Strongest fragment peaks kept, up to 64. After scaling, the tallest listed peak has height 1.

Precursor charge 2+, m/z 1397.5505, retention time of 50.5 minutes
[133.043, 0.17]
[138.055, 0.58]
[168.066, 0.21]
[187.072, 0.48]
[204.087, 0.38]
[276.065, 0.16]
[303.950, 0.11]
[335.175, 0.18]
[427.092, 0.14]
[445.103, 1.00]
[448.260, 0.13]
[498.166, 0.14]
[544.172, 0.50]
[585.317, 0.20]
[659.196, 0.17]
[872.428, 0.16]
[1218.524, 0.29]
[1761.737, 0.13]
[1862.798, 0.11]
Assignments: Imm-C(cam) 133.043 | GE internal 187.072 | DC(+57.02) internal 276.065 | y3 335.175 | b4-H2O 427.092 | b4 445.103 | y4 448.260 | b5 544.172 | y5 585.317 | b6 659.196 | y8 872.428 | y11 1218.524 | y16 1761.737 | y17 1862.798
Peptide call: C(+39.99)DGEVDC(+57.02)ITGEDEIGC(+57.02)EGTEHLGMK
How sure: 30%

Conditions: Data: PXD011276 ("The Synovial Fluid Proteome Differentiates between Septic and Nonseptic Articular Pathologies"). Species: Equus caballus. Synovial fluid treated with hyaluronidase, low-abundance proteins enriched with ProteoMiner beads, on-bead trypsin digestion with RapiGest; nano-LC C18 2 h gradient, Q Exactive HF positive DDA top12 HCD; Progenesis QI label-free quantification. Recorded for this sample: material: synovial fluid; health: osteochondrosis; extract: ProteoMiner low-abundance protein enrichment, on-bead tryptic digest. Proteolysis: trypsin.